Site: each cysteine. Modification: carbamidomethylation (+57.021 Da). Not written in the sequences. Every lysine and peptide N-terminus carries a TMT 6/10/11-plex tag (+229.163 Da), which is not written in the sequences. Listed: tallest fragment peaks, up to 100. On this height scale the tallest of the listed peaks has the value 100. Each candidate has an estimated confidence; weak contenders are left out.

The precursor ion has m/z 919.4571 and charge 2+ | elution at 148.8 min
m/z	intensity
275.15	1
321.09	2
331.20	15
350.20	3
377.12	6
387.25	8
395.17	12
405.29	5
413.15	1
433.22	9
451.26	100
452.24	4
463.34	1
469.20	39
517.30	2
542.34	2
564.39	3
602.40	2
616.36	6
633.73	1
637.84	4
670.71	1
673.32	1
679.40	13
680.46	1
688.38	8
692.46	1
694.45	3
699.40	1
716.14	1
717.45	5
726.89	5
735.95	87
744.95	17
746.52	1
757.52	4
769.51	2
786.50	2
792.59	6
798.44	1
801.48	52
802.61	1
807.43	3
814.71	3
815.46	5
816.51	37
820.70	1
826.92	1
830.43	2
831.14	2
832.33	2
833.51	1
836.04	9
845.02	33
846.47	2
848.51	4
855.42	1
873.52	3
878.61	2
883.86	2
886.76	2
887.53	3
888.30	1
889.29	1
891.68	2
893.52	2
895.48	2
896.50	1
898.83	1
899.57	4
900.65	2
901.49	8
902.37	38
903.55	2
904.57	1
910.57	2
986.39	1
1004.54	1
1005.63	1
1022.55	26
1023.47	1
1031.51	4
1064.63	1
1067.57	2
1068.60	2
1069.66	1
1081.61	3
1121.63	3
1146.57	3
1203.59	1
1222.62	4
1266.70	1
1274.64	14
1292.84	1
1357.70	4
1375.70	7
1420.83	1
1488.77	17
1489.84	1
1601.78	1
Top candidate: DGDVTVTNDGATILSM
Reliability: 99%
PTMs: only the fixed ones; Calculated mass: 1836.8978 Da; Mass error: +1.0 ppm; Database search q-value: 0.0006; From protein: T-complex protein 1 subunit epsilon (CCT5, P48643); Protein positions: 65-80; Species: Homo sapiens; Precursor neutral mass: 1836.900 Da; Specificity: one end was not made by the enzyme; Stretches of unproven order: D1-V4, T7-N8, G10-A11, L14-M16
Fragment matches: {"350.20": "y3", "564.39": "y5", "616.36": "b4", "717.45": "b5", "807.43": "y8", "816.51": "b6", "899.57": "b7-H2O", "900.65": "b7-H2O isotope", "1022.55": "y10", "1023.47": "y10 isotope", "1031.51": "b8", "1121.63": "y11", "1146.57": "b9", "1222.62": "y12", "1274.64": "b11", "1357.70": "b12-H2O", "1375.70": "b12", "1488.77": "b13", "1489.84": "b13 isotope"}

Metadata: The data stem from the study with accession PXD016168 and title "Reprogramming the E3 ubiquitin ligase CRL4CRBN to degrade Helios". The sample derives from Homo sapiens. The sample: run type: fraction series; strain: Jurkat; material: cells; health: T-cell acute lymphoblastic leukemia cell line; time: 4 hours; tmt channels: vehicle (DMSO) x3, ALV1 1 µM, ALV2 1 µM; fraction: 8. Proteolytic enzyme: trypsin. Fragmentation: CID; instrument: Orbitrap Fusion Lumos. Fragment m/z values are accurate only to about 0.5.